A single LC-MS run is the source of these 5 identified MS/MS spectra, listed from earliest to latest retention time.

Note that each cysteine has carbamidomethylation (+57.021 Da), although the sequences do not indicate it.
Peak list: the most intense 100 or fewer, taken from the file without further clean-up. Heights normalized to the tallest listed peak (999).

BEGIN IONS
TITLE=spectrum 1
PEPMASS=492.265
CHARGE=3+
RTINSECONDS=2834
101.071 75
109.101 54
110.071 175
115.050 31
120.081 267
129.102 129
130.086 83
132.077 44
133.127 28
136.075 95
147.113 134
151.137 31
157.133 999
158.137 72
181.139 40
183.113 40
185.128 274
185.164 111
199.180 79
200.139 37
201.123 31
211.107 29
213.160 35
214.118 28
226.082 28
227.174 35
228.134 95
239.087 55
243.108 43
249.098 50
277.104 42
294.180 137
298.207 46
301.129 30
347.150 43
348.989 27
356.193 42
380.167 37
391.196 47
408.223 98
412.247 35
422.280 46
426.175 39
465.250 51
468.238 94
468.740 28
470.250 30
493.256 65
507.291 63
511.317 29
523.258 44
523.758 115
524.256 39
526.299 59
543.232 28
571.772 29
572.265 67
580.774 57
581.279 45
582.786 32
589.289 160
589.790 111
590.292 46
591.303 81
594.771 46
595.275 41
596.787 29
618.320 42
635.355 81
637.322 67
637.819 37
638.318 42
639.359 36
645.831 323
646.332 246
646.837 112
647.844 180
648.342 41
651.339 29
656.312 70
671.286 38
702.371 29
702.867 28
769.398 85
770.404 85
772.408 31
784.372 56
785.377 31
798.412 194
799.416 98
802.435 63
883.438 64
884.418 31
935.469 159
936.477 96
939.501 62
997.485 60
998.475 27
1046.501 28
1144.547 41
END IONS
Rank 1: ALLNQHYQVNFK
Est. probability: 99%
Peaks accounted for: 101.071 imm. Q, 110.071 imm. H, 120.081 imm. F, 129.102 y_1-H2O, 130.086 y_1-NH3, 136.075 imm. Y, 147.113 y_1, 157.133 a_2, 158.137 a_2 iso1, 185.128 b_2, 199.180 internal LL-CO, 200.139 internal LN-CO, 214.118 internal VN, 227.174 internal LL, 228.134 internal LN, 243.108 internal NQ, 294.180 y_2, 301.129 internal HY, 356.193 internal LNQ, 380.167 internal NQH, 391.196 y_3-NH3, 408.223 y_3, 468.238 y_7(2+), 468.740 y_7(2+) iso1, 507.291 y_4, 523.758 y_8-NH3(2+), 524.256 y_8-NH3(2+) iso1, 543.232 internal NQHY, 580.774 y_9-NH3(2+), 581.279 y_9-NH3(2+) iso1, 582.786 b_10-NH3(2+), 589.289 y_9(2+), 589.790 y_9(2+) iso1, 590.292 y_9(2+) iso2, 591.303 b_10(2+), 618.320 y_5-NH3, 635.355 y_5, 637.322 y_10-NH3(2+), 637.819 y_10-NH3(2+) iso1, 638.318 y_10-NH3(2+) iso2, 645.831 y_10(2+), 646.332 y_10(2+) iso1, 646.837 y_10(2+) iso2, 702.371 y_11(2+), 702.867 y_11(2+) iso1, 798.412 y_6, 799.416 y_6 iso1, 935.469 y_7, 936.477 y_7 iso1, 1046.501 y_8-NH3

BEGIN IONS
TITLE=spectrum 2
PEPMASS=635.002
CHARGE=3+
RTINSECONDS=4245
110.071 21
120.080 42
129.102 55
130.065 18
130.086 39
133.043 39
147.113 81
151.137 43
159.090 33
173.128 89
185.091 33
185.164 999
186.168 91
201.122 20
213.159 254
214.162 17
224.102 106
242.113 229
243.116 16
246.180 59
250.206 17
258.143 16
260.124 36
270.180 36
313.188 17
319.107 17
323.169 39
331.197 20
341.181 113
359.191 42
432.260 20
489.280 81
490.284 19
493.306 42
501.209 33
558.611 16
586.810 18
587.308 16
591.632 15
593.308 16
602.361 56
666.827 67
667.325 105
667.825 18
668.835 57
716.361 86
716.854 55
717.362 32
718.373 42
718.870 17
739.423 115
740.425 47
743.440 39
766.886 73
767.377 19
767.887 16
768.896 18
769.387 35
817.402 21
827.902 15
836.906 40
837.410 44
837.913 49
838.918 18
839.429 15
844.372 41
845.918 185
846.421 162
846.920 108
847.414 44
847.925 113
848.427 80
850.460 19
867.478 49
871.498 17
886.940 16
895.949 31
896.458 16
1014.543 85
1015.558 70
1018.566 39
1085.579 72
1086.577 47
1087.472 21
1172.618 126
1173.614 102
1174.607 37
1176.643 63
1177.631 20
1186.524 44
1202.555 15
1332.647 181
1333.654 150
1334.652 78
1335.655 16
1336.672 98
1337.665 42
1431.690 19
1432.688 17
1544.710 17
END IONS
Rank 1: LVGTTVCSAFQHLGWVK
Est. probability: 99%
Peaks accounted for: 110.071 imm. H, 120.080 imm. F, 129.102 y_1-H2O, 130.086 y_1-NH3, 133.043 imm. C(cam), 147.113 y_1, 159.090 imm. W, 173.128 internal TV-CO, 185.164 a_2, 186.168 a_2 iso1, 201.122 internal TV, 213.159 b_2, 214.162 b_2 iso1, 242.113 internal GTT-H2O, 243.116 internal GTT-H2O iso1, 246.180 y_2, 258.143 internal VGT, 260.124 internal GTT, 270.180 b_3, 319.107 internal CSA, 359.191 internal VGTT, 432.260 y_3, 489.280 y_4, 490.284 y_4 iso1, 586.810 y_10(2+), 587.308 y_10(2+) iso1, 602.361 y_5, 666.827 y_11(2+), 667.325 y_11(2+) iso1, 667.825 y_11(2+) iso2, 716.361 y_12(2+), 739.423 y_6, 740.425 y_6 iso1, 766.886 y_13(2+), 817.402 y_14(2+), 836.906 y_15-H2O(2+), 837.410 y_15-H2O(2+) iso1, 837.913 y_15-H2O(2+) iso2, 845.918 y_15(2+), 846.421 y_15(2+) iso1, 846.920 y_15(2+) iso2, 850.460 y_7-NH3, 867.478 y_7, 886.940 y_16-NH3(2+), 1014.543 y_8, 1085.579 y_9, 1086.577 y_9 iso1, 1172.618 y_10, 1173.614 y_10 iso1, 1174.607 y_10 iso2, 1332.647 y_11, 1333.654 y_11 iso1, 1334.652 y_11 iso2, 1335.655 y_11 iso3

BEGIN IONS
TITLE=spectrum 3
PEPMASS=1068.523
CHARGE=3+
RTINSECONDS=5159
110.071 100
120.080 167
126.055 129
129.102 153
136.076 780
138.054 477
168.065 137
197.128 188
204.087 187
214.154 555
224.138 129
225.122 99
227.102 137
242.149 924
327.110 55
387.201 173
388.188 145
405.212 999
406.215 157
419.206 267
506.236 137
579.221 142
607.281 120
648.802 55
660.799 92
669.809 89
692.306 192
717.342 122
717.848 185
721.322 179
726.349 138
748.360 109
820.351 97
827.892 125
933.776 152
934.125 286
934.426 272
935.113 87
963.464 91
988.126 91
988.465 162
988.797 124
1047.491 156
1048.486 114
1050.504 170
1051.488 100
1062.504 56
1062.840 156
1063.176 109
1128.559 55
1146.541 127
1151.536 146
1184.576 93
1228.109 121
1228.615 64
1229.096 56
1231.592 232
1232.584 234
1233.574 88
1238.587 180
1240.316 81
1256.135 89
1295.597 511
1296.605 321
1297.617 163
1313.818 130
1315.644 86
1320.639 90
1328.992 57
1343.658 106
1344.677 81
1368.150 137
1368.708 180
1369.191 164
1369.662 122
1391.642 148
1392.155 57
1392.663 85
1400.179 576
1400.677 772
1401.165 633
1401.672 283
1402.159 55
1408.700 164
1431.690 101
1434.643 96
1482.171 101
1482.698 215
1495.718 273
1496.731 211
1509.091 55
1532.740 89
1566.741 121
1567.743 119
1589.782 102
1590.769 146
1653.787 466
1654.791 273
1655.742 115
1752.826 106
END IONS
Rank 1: QLYPSCSFIQNLVSASLGSTSKNTSPM[+15.9949]RN
Est. probability: 99%
Peaks accounted for: 120.080 imm. F, 136.076 imm. Y, 214.154 a_2, 224.138 b_2-H2O, 225.122 b_2-NH3, 242.149 b_2, 387.201 b_3-H2O, 388.188 b_3-NH3, 405.212 b_3, 406.215 b_3 iso1, 579.221 internal PSCSF, 692.306 internal PSCSFI, 721.322 y_6, 748.360 y_14(2+), 933.776 y_26(3+), 963.464 y_8, 1050.504 y_9, 1062.504 p-H2O(3+), 1062.840 p-NH3(3+), 1063.176 p-NH3(3+) iso1, 1151.536 y_10, 1184.576 y_22(2+), 1228.109 y_23(2+), 1228.615 y_23(2+) iso1, 1231.592 y_12-CH4SO, 1238.587 y_11, 1295.597 y_12, 1296.605 y_12 iso1, 1297.617 y_12 iso2, 1344.677 y_13-CH4SO, 1391.642 y_13-NH3, 1400.179 y_26(2+), 1400.677 y_26(2+) iso1, 1408.700 y_13, 1434.643 b_12-NH3, 1495.718 y_14, 1496.731 y_14 iso1, 1532.740 b_13-H2O, 1566.741 y_15, 1567.743 y_15 iso1, 1589.782 y_16-CH4SO, 1653.787 y_16, 1654.791 y_16 iso1, 1752.826 y_17

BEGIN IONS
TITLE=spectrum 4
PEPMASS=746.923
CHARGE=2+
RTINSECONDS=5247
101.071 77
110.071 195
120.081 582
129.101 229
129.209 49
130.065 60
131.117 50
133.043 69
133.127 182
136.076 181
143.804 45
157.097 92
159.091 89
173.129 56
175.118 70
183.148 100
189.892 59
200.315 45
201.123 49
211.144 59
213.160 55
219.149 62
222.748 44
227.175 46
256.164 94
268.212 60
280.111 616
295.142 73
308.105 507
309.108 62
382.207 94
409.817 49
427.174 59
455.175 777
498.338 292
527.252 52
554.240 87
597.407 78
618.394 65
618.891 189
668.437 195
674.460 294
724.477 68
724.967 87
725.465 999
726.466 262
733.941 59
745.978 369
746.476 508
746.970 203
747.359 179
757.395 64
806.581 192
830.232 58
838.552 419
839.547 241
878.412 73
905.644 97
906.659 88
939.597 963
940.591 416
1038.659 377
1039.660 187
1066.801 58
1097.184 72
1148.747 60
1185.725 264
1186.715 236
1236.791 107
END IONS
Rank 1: CFFVTLGAVPIIR
Est. probability: 99%
Peaks accounted for: 120.081 imm. F, 133.043 a_1, 173.129 internal VT-CO, 175.118 y_1, 183.148 internal PI-CO, 201.123 internal VT, 211.144 internal PI, 227.175 internal II, 280.111 a_2, 295.142 internal FF, 308.105 b_2, 309.108 b_2 iso1, 427.174 a_3, 455.175 b_3, 498.338 y_4, 554.240 b_4, 597.407 y_5, 668.437 y_6, 725.465 y_7, 726.466 y_7 iso1, 838.552 y_8, 878.412 b_8-H2O, 939.597 y_9, 1038.659 y_10, 1039.660 y_10 iso1, 1185.725 y_11

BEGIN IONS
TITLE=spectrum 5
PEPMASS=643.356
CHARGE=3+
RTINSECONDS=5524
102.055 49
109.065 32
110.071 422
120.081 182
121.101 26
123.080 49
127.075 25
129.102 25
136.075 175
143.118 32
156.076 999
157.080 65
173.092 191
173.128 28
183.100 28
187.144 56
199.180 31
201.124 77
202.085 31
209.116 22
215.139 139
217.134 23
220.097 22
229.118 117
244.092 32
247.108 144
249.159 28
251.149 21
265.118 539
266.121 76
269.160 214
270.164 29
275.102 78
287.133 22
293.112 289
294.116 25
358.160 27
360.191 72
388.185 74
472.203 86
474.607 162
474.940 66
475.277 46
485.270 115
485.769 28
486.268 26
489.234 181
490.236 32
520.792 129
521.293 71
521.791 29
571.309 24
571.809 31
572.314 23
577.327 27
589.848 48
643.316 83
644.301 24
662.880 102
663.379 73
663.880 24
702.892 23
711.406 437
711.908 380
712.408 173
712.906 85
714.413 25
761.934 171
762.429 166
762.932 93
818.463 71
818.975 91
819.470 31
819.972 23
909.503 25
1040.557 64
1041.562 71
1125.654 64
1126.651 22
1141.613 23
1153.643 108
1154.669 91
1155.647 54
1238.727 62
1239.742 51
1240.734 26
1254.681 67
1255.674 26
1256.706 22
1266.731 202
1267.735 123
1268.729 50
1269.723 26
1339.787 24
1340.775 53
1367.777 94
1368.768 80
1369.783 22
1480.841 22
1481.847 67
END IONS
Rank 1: EYITPFIRPVMQALLH
Est. probability: 99%
Peaks accounted for: 102.055 a_1, 110.071 imm. H, 120.081 imm. F, 136.075 imm. Y, 156.076 y_1, 157.080 y_1 iso1, 187.144 internal IT-CO, 215.139 internal IT, 251.149 y_2-H2O, 265.118 a_2, 266.121 a_2 iso1, 269.160 y_2, 270.164 y_2 iso1, 275.102 b_2-H2O, 293.112 b_2, 294.116 b_2 iso1, 388.185 b_3-H2O, 489.234 b_4-H2O, 490.236 b_4-H2O iso1, 662.880 y_11(2+), 663.379 y_11(2+) iso1, 663.880 y_11(2+) iso2, 702.892 y_12-NH3(2+), 711.406 y_12(2+), 711.908 y_12(2+) iso1, 712.408 y_12(2+) iso2, 712.906 y_12(2+) iso3, 761.934 y_13(2+), 762.429 y_13(2+) iso1, 762.932 y_13(2+) iso2

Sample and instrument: The sample is from Homo sapiens. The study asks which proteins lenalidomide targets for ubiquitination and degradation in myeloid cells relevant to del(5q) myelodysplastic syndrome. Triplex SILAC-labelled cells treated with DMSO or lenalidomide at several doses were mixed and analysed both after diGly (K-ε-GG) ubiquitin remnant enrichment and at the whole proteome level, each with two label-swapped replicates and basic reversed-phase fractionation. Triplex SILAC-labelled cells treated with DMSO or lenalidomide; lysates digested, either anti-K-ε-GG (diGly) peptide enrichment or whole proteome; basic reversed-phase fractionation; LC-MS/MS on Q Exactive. Conditions of this sample: extract: diGly (K-epsilon-GG) ubiquitin remnant enrichment; method: triplex SILAC (light/medium/heavy), basic reversed-phase fractionation, Q Exactive; silac mix: light lenalidomide 1 uM, medium lenalidomide 0.1 uM, heavy DMSO; fraction: 4. Fragmentation used: HCD.